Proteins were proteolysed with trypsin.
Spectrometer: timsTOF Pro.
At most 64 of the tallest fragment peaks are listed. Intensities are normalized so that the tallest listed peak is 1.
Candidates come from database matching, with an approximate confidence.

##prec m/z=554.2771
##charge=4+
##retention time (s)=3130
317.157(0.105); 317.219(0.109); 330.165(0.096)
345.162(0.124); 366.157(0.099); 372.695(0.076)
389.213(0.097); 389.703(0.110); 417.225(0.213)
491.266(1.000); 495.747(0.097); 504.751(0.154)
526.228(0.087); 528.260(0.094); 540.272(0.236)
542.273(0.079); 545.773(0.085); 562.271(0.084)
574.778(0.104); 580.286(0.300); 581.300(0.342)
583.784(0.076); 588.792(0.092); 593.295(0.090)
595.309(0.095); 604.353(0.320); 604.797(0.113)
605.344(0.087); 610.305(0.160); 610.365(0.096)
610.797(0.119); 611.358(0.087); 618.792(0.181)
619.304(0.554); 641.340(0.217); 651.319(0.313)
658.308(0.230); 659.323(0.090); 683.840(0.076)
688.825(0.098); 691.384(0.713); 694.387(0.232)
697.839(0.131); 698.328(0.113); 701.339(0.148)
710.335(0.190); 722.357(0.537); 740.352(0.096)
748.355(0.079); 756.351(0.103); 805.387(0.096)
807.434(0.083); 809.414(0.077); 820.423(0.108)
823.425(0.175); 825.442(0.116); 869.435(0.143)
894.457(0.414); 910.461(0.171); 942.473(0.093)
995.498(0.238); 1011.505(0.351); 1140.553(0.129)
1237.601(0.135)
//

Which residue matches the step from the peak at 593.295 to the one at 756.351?
A residue mass of 163.063, that of tyrosine (Y), matches the observed gap of 163.056.

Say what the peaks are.
317.219 [y3], 491.266 [y4], 604.353 [y5], 691.384 [y6], 820.423 [y7], 604.797 [y11++], 366.157 [b3], 593.295 [b5], 756.351 [b6], 869.435 [b7], 618.792 [b10++], 697.839 [b12++], 688.825 [b12-H2O++], 330.165 [ESL internal], 345.162 [LC(pam)G internal], 528.260 [HVQY internal], 542.273 [QYIH internal]

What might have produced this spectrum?
MPHVQYIHTEASESLC(pam)GLK
P(correct): 0.99
Probably mixed in: IFYPETTDIYDRK, charge 3, m/z 554.28; its peaks: 694.387 [y5], 809.414 [y6], 910.461 [y7], 1140.553 [y9], 1237.601 [y10]